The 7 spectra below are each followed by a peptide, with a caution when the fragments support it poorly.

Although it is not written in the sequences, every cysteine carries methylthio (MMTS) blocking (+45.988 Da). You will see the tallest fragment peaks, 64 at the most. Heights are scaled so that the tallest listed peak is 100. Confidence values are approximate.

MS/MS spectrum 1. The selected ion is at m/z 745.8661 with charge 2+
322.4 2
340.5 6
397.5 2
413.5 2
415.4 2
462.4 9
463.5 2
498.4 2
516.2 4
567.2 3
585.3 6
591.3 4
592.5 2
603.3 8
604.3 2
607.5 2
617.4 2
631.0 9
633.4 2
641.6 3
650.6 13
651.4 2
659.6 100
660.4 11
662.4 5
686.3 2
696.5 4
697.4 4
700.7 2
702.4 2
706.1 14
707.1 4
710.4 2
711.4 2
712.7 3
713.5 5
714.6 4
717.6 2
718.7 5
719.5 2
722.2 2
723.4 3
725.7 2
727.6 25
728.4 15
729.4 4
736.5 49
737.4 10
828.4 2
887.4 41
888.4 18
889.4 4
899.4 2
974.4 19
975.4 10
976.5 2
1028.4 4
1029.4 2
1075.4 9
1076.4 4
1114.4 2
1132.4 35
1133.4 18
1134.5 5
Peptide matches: {"GDGKGTSPQAESLSR selected as M+1": "99%"}
Formula: C59H100N20O25; Calculated monoisotopic mass: 1488.7168 Da; Protein match: Vinculin (BEMITA_LOCUS4833, A0A9P0F2K2); Protein's organism: Bemisia tabaci; Residues whose order the peaks leave open: G1-D2, P8-Q9, S12-R15
Peak labels: 462.4 is y4, 591.3 is y5 +E, 662.4 is y6 +A, 887.4 is y8 +PQ, 974.4 is y9 +S, 1075.4 is y10 +T, 1132.4 is y11 +G, 631.0 is y12++ +K, 659.6 is y13++ +G, 516.2 is b6, 603.3 is b7 +S, 828.4 is b9 +PQ, 899.4 is b10 +A, 1028.4 is b11 +E, 1114.4 is y11-H2O, 650.6 is y13-H2O++, 585.3 is b7-H2O, 736.5 is parent-H2O++, 463.5 is y4 isotope, 592.5 is y5 isotope, 604.3 is b7 isotope, 888.4 is y8 isotope, 975.4 is y9 isotope, 1029.4 is b11 isotope, 1076.4 is y10 isotope, 1133.4 is y11 isotope

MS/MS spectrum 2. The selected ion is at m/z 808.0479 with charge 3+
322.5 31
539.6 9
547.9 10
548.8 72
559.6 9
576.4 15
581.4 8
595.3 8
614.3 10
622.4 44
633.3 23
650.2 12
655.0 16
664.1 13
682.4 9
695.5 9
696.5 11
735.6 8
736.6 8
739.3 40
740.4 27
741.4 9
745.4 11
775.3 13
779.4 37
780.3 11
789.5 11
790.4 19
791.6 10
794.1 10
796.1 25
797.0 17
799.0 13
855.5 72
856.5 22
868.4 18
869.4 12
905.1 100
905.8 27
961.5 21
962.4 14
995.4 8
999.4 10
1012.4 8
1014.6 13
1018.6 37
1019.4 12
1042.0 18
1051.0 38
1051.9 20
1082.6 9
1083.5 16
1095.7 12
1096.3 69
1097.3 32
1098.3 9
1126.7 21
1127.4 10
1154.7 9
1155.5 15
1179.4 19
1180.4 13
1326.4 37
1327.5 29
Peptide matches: {"LGSENLVTETIFPMEGSGTDFR and a sodium ion in place of a proton (+21.982 Da), position not fixed by the fragments": "90%"}
Protein match: NADH-ubiquinone oxidoreductase 75 kDa subunit, mitochondrial (BEMITA_LOCUS10417, A0A9P0AHB5); Protein's organism: Bemisia tabaci
Peak labels: 595.3 is y5, 682.4 is y6 +S, 739.3 is y7 +G, 868.4 is y8 +E, 999.4 is y9 +M, 1096.3 is y10 +P, 548.8 is y10++, 622.4 is y11++ +F, 855.5 is y15++, 905.1 is y16++ +V, 961.5 is y17++ +L, 1018.6 is y18++ +N, 1126.7 is y20++ +SE, 1155.5 is y21++ +G, 614.3 is b6, 1179.4 is b11, 1326.4 is b12 +F, 1051.0 is b20++, 581.4 is b11-H2O++, 655.0 is b12-H2O++, 1042.0 is b20-H2O++, 664.1 is b12++ or y6-H2O, 869.4 is y8 isotope, 1097.3 is y10 isotope, 1180.4 is b11 isotope, 1327.5 is b12 isotope

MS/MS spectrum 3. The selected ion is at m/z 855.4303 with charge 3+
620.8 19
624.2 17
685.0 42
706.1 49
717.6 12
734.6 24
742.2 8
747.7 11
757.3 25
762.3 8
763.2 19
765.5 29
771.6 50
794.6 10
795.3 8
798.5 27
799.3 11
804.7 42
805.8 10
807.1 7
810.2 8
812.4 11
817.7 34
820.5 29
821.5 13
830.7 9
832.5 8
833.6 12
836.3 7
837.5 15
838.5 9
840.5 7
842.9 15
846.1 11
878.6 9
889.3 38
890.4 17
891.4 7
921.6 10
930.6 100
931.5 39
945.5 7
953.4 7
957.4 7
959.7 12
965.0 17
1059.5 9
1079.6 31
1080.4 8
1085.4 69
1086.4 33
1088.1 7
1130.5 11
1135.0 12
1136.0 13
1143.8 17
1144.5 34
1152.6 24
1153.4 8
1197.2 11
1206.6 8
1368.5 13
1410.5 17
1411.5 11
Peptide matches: {"LYENDSSHAIVGFADDQAKLELK selected as M+1": "98%"}
Formula: C113H175N29O39; Calculated monoisotopic mass: 2562.2602 Da; Protein match: VOC domain-containing protein (BEMITA_LOCUS9311, A0A9P0AH41); Protein's organism: Bemisia tabaci; Residues whose order the peaks leave open: N4-D5, S7-A14, D15-L20, L22-K23
Peak labels: 1059.5 is y9, 921.6 is y17++, 965.0 is y18++ +S, 1079.6 is y20++ +ND, 1144.5 is y21++ +E, 817.7 is y22+++ +Y, 1088.1 is b20++, 1152.6 is b21++ +E, 717.6 is y13++ or b13++, 1130.5 is b10 or y10

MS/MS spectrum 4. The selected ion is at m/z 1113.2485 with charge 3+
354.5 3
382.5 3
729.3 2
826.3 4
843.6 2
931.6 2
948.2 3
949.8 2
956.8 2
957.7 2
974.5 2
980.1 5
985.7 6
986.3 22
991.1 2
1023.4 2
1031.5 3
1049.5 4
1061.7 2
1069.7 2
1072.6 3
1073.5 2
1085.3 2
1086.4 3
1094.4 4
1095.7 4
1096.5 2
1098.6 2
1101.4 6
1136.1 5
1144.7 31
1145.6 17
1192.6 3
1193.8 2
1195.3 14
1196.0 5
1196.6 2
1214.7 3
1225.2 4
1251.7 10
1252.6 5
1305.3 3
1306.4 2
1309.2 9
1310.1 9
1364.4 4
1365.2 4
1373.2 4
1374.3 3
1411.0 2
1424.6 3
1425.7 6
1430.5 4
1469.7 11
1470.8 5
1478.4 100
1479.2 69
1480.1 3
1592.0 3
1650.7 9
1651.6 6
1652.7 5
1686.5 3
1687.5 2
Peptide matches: {"GPGGIPLQDLTPSTSQHPEPIQMLLNALAANR selected as M+1": "90%"}
Formula: C145H238N42O46S; Calculated monoisotopic mass: 3335.7296 Da; Protein match: Nuclear receptor coactivator 5 (BEMITA_LOCUS8221, A0A9P0A9C7); Protein's organism: Bemisia tabaci; Residues whose order the peaks leave open: G1-P2, G3-I5, P6-L7, P12-H17, P18-E19, P20-I21, M23-L25, N26-R32
Peak labels: 729.3 is y7, 1086.4 is y10 +MLL, 1214.7 is y11 +Q, 1424.6 is y13 +PI, 1650.7 is y15 +PE, 1144.7 is y21++, 1195.3 is y22++ +T, 1251.7 is y23++ +L, 1309.2 is y24++ +D, 1373.2 is y25++ +Q, 1478.4 is y27++ +PL, 986.3 is y27+++, 1592.0 is y30++ +GGI, 1049.5 is b11, 1196.6 is y11-H2O, 1031.5 is b11-H2O, 1469.7 is y27-NH3++ or y27-H2O++, 1651.6 is y15 isotope

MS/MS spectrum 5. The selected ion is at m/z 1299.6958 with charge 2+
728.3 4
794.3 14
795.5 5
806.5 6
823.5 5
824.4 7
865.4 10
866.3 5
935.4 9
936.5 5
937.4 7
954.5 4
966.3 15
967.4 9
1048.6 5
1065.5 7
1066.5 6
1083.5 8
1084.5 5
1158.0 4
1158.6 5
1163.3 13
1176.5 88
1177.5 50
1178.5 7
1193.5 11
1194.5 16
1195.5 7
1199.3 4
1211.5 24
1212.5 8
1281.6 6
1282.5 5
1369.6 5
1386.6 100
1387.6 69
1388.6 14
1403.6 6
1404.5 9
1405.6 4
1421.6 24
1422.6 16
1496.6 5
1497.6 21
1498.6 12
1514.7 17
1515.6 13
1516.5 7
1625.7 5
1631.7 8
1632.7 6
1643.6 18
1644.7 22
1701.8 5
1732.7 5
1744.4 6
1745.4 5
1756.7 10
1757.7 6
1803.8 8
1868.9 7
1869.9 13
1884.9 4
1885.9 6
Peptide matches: {"LSLNLGDQLEQPLPLTASANEVFK selected as M+1": "90%"}
Formula: C116H189N29O38; Calculated monoisotopic mass: 2596.3748 Da; Protein match: Cytokine-like nuclear factor N-PAC (BEMITA_LOCUS5251, A0A9P0A9U7); Protein's organism: Bemisia tabaci; Residues whose order the peaks leave open: L1-D7, P12-L13, P14-L15, S18-K24
Peak labels: 794.3 is y7, 865.4 is y8 +A, 966.3 is y9 +T, 1176.5 is y11 +PL, 1386.6 is y13 +PL, 1514.7 is y14 +Q, 1643.6 is y15 +E, 1756.7 is y16 +L, 1884.9 is y17 +Q, 954.5 is b9, 1083.5 is b10 +E, 1211.5 is b11 +Q, 1421.6 is b13 +PL, 1631.7 is b15 +PL, 1732.7 is b16 +T, 1803.8 is b17 +A, 1369.6 is y13-NH3, 1496.6 is y14-H2O, 1497.6 is y14-NH3, 1625.7 is y15-H2O, 824.4 is b8-NH3, 937.4 is b9-NH3, 1065.5 is b10-H2O, 1193.5 is b11-H2O, 1194.5 is b11-NH3, 1403.6 is b13-H2O, 795.5 is y7 isotope, 866.3 is y8 isotope, 967.4 is y9 isotope, 1084.5 is b10 isotope, 1177.5 is y11 isotope, 1195.5 is b11-NH3 isotope, 1212.5 is b11 isotope, 1387.6 is y13 isotope, 1422.6 is b13 isotope, 1498.6 is y14-NH3 isotope, 1515.6 is y14 isotope, 1632.7 is b15 isotope, 1644.7 is y15 isotope, 1757.7 is y16 isotope, 1885.9 is y17 isotope

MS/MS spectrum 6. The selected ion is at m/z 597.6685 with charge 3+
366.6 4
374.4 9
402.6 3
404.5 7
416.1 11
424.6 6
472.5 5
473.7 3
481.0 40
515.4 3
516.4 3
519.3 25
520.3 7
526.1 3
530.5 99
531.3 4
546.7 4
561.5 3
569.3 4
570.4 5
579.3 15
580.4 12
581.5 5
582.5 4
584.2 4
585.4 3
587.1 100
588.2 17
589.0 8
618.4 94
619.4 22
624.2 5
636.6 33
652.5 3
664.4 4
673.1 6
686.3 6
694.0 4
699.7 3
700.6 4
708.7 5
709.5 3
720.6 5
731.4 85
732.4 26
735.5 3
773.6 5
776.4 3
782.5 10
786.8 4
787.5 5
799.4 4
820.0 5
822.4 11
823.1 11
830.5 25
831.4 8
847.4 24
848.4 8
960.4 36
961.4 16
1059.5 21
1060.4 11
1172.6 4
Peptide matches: not identified

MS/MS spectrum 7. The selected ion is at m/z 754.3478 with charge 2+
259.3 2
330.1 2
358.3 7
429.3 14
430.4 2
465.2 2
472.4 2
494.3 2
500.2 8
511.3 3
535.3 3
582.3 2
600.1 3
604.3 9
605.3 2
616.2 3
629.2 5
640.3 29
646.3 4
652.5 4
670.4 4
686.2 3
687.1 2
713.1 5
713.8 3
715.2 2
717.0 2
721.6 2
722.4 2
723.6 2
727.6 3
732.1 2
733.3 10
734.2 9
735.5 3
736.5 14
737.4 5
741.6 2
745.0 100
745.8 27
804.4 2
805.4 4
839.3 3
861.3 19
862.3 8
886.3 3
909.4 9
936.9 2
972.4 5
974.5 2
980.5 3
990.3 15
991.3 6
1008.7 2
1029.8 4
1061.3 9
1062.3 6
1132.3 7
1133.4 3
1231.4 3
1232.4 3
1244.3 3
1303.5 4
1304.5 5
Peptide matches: {"QM(ox)VAAEGAEGGEDVK selected as M+1": "99%"}
Formula: C60H99N17O26S; Calculated monoisotopic mass: 1505.6668 Da; Protein match: peptidylprolyl isomerase (BEMITA_LOCUS383, A0A5J6KA92); Protein's organism: Bemisia tabaci; Residues whose order the peaks leave open: Q1-M2, G10-K15
Peak labels: 604.3 is y6, 733.3 is y7 +E, 804.4 is y8 +A, 861.3 is y9 +G, 990.3 is y10 +E, 1061.3 is y11 +A, 1132.3 is y12 +A, 1231.4 is y13 +V, 616.2 is y13++, 646.3 is b6, 715.2 is y7-H2O, 972.4 is y10-H2O, 429.3 is b4-NH3, 500.2 is b5-NH3, 629.2 is b6-NH3, 686.2 is b7-NH3, 886.3 is b9-NH3, 1244.3 is b13-NH3, 745.0 is parent-H2O++, 430.4 is b4-NH3 isotope, 605.3 is y6 isotope, 862.3 is y9 isotope, 991.3 is y10 isotope, 1062.3 is y11 isotope, 1133.4 is y12 isotope

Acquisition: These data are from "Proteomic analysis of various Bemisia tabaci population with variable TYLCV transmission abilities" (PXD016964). Sample origin: Bemisia tabaci. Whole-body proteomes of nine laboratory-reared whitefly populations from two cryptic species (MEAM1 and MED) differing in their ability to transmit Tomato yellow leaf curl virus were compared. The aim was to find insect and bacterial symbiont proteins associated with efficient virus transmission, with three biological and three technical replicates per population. Recorded for this sample: material: whole adult insects; medium: cotton seedlings. Cleavage enzyme: trypsin. Spectra from LTQ Orbitrap Velos. Expect fragment mass errors of up to 0.5 m/z.